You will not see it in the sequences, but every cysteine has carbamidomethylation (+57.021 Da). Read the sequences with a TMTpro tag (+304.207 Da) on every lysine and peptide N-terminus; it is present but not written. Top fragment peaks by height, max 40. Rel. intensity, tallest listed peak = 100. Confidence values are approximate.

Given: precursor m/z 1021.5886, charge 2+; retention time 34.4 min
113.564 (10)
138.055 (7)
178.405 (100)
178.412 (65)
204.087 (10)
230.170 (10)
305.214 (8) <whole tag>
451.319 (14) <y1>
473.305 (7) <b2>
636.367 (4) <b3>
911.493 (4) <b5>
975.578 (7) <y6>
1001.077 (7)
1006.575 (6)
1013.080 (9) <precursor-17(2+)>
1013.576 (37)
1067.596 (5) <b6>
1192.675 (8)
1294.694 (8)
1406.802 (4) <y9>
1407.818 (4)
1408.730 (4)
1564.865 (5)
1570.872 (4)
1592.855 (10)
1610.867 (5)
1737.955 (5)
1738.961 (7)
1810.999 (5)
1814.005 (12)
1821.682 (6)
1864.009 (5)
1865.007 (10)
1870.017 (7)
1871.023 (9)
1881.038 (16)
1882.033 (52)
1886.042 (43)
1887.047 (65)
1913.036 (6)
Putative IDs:
1. PAYFQRPENALK [good, 90%]
PTMs: only the fixed ones
Precursor error: +1.0 ppm
Intensity explained: 10%
Bonds covered: 5 of 11
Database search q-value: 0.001
Organism: Homo sapiens
Order not fixed by the main ion series: P1-A2, F4-Q5, P7-L11

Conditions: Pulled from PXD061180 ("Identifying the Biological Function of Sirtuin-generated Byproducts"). The sample was sourced from Homo sapiens. Sample conditions: strain: HCT116; material: cell lysate; extract: soluble fraction after 48-58 °C heat gradient; multiplexed treatments: water control, O-acetyl-ADP-ribose, ADP-ribose, nicotinamide, NAD, AMP (1 mM each). The digest was prepared with trypsin. Fragmentation: HCD; instrument: Orbitrap Fusion Lumos.